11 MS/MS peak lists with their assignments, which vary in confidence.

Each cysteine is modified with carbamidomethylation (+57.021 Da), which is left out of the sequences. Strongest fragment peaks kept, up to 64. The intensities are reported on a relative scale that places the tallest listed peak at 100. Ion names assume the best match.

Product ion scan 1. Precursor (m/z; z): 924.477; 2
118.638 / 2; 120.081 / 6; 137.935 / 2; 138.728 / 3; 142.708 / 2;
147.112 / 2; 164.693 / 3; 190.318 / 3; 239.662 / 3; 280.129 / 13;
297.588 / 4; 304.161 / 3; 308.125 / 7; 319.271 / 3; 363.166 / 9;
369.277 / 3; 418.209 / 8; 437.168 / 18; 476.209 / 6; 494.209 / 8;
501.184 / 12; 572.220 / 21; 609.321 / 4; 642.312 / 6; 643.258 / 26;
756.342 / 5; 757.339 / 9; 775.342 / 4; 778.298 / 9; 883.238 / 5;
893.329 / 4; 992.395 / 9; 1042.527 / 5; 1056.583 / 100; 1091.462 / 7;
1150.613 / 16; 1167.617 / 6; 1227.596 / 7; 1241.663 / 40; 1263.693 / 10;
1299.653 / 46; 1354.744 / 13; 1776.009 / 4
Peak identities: {"1056.58": "y10", "1241.66": "y12 +GQ", "1354.74": "y13 +L", "363.17": "b3 +FTN", "494.21": "b4 +M", "1167.62": "y11-NH3", "775.34": "b7-NH3", "120.08": "immonium F"}
Candidate: FTNMLGQPGSTALDLFK[Label:13C(6)15N(2)] (0.85); something else (0.15)
Bonds covered: 4 of 16; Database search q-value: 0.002; Protein's organism: Homo sapiens; Order not shown by the fragments: F1-N3, G6-Q7, P8-K17

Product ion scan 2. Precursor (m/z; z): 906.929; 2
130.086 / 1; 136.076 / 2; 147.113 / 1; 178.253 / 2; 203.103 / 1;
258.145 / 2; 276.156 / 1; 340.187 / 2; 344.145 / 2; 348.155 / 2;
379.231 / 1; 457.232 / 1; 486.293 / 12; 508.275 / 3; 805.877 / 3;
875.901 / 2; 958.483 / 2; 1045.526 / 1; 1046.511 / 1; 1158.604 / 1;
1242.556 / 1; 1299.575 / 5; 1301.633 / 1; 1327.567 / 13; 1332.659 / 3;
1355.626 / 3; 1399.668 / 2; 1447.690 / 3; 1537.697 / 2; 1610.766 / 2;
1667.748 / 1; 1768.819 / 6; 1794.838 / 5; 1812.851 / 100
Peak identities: -
Candidate: no reliable match

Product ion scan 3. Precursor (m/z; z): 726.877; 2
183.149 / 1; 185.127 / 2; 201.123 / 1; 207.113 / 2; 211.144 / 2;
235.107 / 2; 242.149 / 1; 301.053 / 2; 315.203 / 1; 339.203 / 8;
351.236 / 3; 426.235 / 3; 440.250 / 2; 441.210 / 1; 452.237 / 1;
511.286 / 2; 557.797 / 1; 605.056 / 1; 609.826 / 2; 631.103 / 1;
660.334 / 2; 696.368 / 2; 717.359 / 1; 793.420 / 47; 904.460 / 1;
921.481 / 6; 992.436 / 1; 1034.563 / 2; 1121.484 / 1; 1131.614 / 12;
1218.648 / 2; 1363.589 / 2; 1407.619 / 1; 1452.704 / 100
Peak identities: {"185.13": "y1 +R[Label:13C(6)15N(4)]", "242.15": "y2 +G", "440.25": "y4 +PT", "511.29": "y5 +A", "696.37": "y7 +GQ", "793.42": "y8 +P", "921.48": "y9 +Q", "1034.56": "y10 +L", "1131.61": "y11 +P", "1218.65": "y12 +S", "609.83": "y12++", "235.11": "b2 +SF", "660.33": "b6", "904.46": "y9-NH3", "452.24": "y9-H2O++", "557.80": "y11-NH3++", "207.11": "a2", "183.15": "internal PL-CO", "211.14": "internal PL", "339.20": "internal PLQ", "426.24": "internal SPLQ"}
Candidate: SFSPLQPGQAPTGR[Label:13C(6)15N(4)] (0.98)
Bonds covered: 10 of 13; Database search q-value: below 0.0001; Protein's organism: Homo sapiens; Order not shown by the fragments: S1-F2, G8-Q9, P11-T12

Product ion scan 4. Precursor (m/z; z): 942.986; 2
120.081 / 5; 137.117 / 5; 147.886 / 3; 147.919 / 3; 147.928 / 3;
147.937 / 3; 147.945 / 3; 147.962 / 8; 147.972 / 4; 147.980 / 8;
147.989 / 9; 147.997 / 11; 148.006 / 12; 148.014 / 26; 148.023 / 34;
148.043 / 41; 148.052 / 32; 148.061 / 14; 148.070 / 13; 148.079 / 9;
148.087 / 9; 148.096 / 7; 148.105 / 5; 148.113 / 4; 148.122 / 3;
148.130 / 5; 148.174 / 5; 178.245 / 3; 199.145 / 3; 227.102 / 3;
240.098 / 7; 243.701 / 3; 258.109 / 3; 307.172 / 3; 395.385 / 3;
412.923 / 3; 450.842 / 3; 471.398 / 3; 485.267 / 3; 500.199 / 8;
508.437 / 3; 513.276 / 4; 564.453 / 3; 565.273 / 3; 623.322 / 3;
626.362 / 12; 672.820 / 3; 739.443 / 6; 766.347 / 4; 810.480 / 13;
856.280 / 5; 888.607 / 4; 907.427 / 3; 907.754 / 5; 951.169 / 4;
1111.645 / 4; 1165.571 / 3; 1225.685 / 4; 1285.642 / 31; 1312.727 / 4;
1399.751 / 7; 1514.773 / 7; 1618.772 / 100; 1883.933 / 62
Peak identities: {"513.28": "y4", "626.36": "y5 +L", "739.44": "y6 +I", "810.48": "y7 +A", "1111.65": "y10 +STI", "1225.69": "y11 +N", "1312.73": "y12 +S", "1399.75": "y13 +S", "1514.77": "y14 +D", "258.11": "b2 +EQ", "137.12": "y1-H2O", "240.10": "b2-H2O"}
Candidate: EQLDSSNSTIAILQTEK[Label:13C(6)15N(2)] (0.90)
Bonds covered: 10 of 16; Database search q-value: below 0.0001; Protein's organism: Homo sapiens; Order not shown by the fragments: E1-Q2, S8-I10, Q14-K17

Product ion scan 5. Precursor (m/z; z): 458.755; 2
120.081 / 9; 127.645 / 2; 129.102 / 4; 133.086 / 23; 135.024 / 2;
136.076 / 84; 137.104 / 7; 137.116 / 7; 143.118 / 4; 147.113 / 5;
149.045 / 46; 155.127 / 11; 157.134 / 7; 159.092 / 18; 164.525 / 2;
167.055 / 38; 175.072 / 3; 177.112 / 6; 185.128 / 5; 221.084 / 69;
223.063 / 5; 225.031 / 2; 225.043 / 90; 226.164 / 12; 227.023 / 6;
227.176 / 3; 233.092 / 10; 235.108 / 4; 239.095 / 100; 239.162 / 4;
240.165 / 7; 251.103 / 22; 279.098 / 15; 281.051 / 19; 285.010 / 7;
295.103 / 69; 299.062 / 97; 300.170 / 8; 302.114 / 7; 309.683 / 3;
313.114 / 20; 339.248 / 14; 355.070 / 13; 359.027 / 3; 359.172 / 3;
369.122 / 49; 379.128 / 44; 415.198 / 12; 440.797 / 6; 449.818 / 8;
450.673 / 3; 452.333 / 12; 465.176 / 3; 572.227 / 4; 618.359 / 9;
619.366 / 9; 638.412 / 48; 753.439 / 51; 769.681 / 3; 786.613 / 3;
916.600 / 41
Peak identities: {"155.13": "y1 +K[Label:13C(6)15N(2)]", "226.16": "y2 +A", "339.25": "y3 +L", "452.33": "y4 +L", "638.41": "y5 +W", "753.44": "y6 +D", "279.10": "b2 +YD", "465.18": "b3 +W", "137.12": "y1-H2O", "251.10": "a2", "415.20": "internal DWL", "136.08": "immonium Y", "159.09": "immonium W"}
Candidate: YDWLLAK[Label:13C(6)15N(2)] (0.99)
Bonds covered: 6 of 6; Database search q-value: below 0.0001; Protein's organism: Homo sapiens; Order not shown by the fragments: none

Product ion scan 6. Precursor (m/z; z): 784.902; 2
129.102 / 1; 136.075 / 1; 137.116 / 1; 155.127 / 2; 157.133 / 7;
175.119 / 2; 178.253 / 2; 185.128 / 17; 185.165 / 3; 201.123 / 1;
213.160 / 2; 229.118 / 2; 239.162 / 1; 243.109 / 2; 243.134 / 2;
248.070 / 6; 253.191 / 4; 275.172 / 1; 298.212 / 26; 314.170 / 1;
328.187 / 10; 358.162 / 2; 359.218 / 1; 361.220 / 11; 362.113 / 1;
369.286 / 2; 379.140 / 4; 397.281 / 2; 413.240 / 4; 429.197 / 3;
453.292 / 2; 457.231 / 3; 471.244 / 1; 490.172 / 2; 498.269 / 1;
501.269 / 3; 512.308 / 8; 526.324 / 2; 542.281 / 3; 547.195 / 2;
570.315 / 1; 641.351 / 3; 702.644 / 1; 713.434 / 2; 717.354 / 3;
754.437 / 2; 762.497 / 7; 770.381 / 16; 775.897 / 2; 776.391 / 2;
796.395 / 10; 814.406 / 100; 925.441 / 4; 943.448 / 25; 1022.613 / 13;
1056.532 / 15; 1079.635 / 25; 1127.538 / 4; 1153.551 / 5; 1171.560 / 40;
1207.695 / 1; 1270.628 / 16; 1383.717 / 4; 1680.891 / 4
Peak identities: {"155.13": "y1 +K[Label:13C(6)15N(2)]", "453.29": "y4 +QAV", "762.50": "y7 +PLV", "1022.61": "y9 +PY", "1079.64": "y10 +G", "1207.70": "y11 +Q", "248.07": "b2 +SC", "362.11": "b3 +N", "490.17": "b4 +Q", "547.20": "b5 +G", "137.12": "y1-H2O", "775.90": "precursor-H2O++", "776.39": "precursor-NH3++", "136.08": "immonium Y"}
Candidate: SCNQGPYPLVQAVK[Label:13C(6)15N(2)] (0.90)
Bonds covered: 7 of 13; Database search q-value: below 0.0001; Protein's organism: Homo sapiens; Order not shown by the fragments: S1-C2, P6-Y7, P8-V10, Q11-V13

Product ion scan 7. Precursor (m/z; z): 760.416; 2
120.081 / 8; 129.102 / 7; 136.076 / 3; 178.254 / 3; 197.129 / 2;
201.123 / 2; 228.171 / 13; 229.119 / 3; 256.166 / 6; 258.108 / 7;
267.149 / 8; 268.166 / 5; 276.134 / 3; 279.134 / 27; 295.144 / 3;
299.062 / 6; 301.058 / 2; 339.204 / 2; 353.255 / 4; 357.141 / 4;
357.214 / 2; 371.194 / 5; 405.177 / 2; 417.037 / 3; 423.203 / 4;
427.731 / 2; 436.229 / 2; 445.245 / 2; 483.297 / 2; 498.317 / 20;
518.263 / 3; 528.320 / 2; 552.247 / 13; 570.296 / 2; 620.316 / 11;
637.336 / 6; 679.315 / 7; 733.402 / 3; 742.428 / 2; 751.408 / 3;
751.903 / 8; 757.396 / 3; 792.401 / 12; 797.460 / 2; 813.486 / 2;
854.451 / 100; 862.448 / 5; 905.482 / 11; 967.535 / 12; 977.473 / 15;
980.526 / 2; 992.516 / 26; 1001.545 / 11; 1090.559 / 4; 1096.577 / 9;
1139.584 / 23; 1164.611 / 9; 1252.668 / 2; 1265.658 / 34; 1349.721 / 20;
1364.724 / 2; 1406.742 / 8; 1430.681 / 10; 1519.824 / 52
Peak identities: {"436.23": "y3 +NHR[Label:13C(6)15N(4)]", "679.32": "y5 +NE", "792.40": "y6 +L", "905.48": "y7 +L", "992.52": "y8 +S", "1139.58": "y9 +F", "570.30": "y9++", "1252.67": "y10 +L", "1349.72": "y11 +P", "1406.74": "y12 +G", "268.17": "b3 +LGP", "528.32": "b5 +LF", "751.41": "precursor-H2O++", "751.90": "precursor-NH3++", "1519.82": "precursor", "445.25": "internal PLFS", "120.08": "immonium F"}
Candidate: LGPLFSLLNENHR[Label:13C(6)15N(4)] (0.99)
Bonds covered: 9 of 12; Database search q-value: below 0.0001; Protein's organism: Homo sapiens; Order not shown by the fragments: N9-E10, N11-R13

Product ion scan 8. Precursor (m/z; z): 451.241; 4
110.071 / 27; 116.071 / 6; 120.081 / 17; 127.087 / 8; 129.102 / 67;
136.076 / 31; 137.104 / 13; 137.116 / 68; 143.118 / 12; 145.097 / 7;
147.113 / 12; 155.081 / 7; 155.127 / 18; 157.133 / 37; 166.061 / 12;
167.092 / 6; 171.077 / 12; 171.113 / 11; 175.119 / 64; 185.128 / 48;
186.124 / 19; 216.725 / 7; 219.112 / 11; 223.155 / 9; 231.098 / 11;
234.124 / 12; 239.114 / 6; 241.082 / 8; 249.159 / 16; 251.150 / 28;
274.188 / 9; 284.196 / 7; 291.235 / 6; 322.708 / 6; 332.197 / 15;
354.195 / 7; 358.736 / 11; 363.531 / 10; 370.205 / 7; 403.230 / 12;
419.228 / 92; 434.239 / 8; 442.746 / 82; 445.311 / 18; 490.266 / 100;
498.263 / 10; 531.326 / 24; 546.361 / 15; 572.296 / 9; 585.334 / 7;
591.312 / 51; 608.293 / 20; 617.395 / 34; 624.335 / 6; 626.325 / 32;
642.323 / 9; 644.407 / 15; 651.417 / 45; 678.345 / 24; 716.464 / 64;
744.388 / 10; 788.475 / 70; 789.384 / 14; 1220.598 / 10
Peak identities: {"185.13": "y1 +R[Label:13C(6)15N(4)]", "332.20": "y2 +F", "419.23": "y3 +S", "490.27": "y4 +A", "591.31": "y5 +T", "678.35": "y6 +S", "110.07": "immonium H", "120.08": "immonium F"}
Candidate: K[Label:13C(6)15N(2)]VAHSDK[Label:13C(6)15N(2)]PGSTSTASFR[Label:13C(6)15N(4)] (0.90)
Bonds covered: 6 of 16; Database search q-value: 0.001; Protein's organism: Homo sapiens; Order not shown by the fragments: K1-T11

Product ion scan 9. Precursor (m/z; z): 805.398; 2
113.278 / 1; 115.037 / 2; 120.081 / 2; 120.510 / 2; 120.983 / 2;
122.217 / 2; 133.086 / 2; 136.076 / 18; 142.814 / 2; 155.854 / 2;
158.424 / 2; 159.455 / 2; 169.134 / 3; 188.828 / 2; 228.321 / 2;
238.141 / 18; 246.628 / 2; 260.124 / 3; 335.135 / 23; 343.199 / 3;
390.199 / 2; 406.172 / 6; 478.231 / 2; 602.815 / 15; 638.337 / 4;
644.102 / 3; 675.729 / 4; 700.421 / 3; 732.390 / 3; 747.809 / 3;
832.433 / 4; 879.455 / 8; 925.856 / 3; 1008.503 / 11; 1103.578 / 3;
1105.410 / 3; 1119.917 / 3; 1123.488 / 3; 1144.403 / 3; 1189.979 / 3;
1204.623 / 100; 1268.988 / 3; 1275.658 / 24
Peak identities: {"343.20": "y3 +GTR[Label:13C(6)15N(4)]", "732.39": "y6 +FLE", "879.46": "y7 +F", "1008.50": "y8 +E", "1204.62": "y10 +PV", "602.82": "y10++", "1275.66": "y11 +A", "638.34": "y11++", "335.14": "b3 +NGY", "406.17": "b4 +A", "390.20": "internal FLE", "120.08": "immonium F", "136.08": "immonium Y"}
Candidate: NGYAPVEFFLEGTR[Label:13C(6)15N(4)] (0.90)
Bonds covered: 6 of 13; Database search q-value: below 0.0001; Protein's organism: Homo sapiens; Order not shown by the fragments: N1-Y3, P5-V6, F9-E11, G12-R14

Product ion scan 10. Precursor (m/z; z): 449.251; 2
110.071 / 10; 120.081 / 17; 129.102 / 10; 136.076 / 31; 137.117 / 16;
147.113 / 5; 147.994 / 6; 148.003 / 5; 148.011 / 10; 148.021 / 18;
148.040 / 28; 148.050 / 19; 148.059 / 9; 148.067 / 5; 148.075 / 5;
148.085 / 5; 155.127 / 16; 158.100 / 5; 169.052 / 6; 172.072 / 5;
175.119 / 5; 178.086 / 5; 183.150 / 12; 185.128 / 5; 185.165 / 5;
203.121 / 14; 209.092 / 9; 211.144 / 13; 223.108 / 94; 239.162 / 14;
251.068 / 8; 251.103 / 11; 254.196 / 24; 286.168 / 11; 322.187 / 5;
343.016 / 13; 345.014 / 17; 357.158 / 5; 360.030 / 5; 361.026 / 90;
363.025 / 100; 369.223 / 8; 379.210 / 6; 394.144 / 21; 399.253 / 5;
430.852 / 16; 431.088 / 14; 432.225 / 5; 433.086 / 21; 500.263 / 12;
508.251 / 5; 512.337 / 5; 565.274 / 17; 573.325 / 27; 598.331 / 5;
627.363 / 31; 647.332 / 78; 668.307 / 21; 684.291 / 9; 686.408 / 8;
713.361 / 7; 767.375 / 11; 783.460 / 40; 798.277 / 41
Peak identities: {"155.13": "y1 +K[Label:13C(6)15N(2)]", "286.17": "y2 +M", "399.25": "y3 +L", "512.34": "y4 +L", "627.36": "y5 +D", "783.46": "y7 +GV", "172.07": "b2 +NG", "137.12": "y1-H2O"}
Candidate: NGVDLLMK[Label:13C(6)15N(2)] (0.90)
Bonds covered: 7 of 7; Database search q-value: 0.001; Order not shown by the fragments: none

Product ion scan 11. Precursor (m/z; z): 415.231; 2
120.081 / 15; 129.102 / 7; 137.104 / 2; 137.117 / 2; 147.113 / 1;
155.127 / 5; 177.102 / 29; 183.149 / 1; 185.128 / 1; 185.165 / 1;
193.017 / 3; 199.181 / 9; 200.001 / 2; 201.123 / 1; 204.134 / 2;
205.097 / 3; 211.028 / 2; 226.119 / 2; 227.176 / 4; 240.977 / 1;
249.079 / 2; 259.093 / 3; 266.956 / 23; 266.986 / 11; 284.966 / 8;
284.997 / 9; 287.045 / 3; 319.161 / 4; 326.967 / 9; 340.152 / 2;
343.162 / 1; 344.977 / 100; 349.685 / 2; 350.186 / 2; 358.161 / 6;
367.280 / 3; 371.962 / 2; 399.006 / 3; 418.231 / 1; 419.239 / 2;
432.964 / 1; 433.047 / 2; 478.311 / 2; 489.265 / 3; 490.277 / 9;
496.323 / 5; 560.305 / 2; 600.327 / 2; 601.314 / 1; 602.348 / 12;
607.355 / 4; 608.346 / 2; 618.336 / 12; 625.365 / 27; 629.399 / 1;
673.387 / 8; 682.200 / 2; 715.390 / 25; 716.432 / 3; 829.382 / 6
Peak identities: {"155.13": "y1 +K[Label:13C(6)15N(2)]", "367.28": "y3 +VI", "496.32": "y4 +E", "625.37": "y5 +E", "205.10": "b2 +GF", "137.12": "y1-H2O", "478.31": "y4-H2O", "607.36": "y5-H2O", "177.10": "a2", "340.15": "internal EEV-H2O", "358.16": "internal EEV", "120.08": "immonium F"}
Candidate: GFEEVIK[Label:13C(6)15N(2)] (0.70); something else (0.30)

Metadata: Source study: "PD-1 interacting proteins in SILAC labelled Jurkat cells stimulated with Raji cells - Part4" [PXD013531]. Biological source: Homo sapiens. The study identifies proteins that interact with PD-1 in Jurkat T cells expressing Twin-Strep-tagged PD-1 after contact with SILAC heavy-labelled Raji B cells, expressing or lacking PD-L1, that present the superantigen SEE. Cells were analysed before stimulation and after 2 min of stimulation, in three independent replicates. The proteins underwent trypsin digestion. Mass spectrometer used: Orbitrap Fusion Lumos. The software merged each recognised isotope cluster into one peak at charge 1.